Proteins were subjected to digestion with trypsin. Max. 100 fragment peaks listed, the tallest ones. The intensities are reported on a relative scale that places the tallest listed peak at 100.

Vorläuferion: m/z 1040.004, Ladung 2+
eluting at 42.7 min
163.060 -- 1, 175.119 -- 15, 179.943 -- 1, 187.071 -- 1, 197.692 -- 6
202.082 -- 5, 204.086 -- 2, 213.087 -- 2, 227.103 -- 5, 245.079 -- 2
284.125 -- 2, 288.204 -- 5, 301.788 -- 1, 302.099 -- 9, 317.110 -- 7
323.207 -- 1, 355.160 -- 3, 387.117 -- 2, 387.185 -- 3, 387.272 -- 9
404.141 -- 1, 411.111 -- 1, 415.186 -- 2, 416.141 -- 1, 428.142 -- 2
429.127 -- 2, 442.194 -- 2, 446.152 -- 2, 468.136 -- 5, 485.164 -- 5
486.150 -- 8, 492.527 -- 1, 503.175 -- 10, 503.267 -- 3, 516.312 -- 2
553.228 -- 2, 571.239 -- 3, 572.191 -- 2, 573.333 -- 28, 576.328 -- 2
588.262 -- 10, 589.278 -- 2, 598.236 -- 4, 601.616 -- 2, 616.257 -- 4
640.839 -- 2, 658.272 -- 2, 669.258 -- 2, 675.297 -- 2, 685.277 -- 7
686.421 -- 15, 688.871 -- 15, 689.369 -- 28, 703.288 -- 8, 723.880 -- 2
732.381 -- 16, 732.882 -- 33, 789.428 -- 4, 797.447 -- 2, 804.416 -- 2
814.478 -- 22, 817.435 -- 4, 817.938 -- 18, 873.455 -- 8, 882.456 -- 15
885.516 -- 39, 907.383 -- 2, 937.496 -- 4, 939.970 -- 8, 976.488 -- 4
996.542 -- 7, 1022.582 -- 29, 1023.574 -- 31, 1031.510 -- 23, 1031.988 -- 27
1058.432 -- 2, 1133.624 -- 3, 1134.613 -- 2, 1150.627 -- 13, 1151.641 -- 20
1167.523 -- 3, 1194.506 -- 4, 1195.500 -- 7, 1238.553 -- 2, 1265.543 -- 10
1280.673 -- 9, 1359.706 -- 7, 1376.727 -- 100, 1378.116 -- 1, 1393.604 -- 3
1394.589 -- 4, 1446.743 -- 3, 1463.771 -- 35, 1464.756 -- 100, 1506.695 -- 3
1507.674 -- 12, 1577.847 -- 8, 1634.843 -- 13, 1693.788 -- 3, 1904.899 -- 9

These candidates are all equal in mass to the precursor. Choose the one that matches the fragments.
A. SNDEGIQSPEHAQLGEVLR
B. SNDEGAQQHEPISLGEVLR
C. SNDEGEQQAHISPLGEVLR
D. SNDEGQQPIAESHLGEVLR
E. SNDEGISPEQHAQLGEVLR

Candidate E, SNDEGISPEQHAQLGEVLR. Matched b and y ion counts: 22 for A, 15 for B, 14 for C, 14 for D and 26 for E.

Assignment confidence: 90%
Peak labels: {"y(1)": 175.119, "y(2)": 288.204, "y(3)": 387.272, "y(4)": 516.312, "y(5)": 573.333, "y(6)": 686.421, "y(7)": 814.478, "y(8)": 885.516, "y(9)": 1022.582, "y(10)": 1150.627, "y(12)": 1376.727, "y(12)²⁺": 688.871, "y(13)": 1463.771, "y(13)²⁺": 732.381, "y(15)²⁺": 817.435, "b(2)": 202.082, "b(3)": 317.110, "b(4)": 446.152, "b(5)": 503.175, "b(6)": 616.257, "b(7)": 703.288, "b(11)": 1194.506, "b(12)": 1265.543, "b(13)": 1393.604, "b(14)": 1506.695, "b(18)": 1904.899, "y(7)-NH3": 797.447, "y(10)-NH3": 1133.624, "y(12)-NH3": 1359.706, "y(13)-NH3": 1446.743, "y(13)-NH3²⁺": 723.880, "y(16)-NH3²⁺": 873.455, "b(4)-H2O": 428.142, "b(4)-NH3": 429.127, "b(5)-H2O": 485.164, "b(5)-NH3": 486.150, "b(7)-H2O": 685.277, "a(6)": 588.262, "a(7)": 675.297, "precursor-NH3²⁺": 1031.510, "int(EG)": 187.071, "int(PE)": 227.103, "int(DE)": 245.079, "int(DEG)": 302.099, "int(PEQ)": 355.160, "int(EGIS)": 387.185, "int(DEGI)": 415.186, "int(NDEG)": 416.141, "int(SPEQ)": 442.194}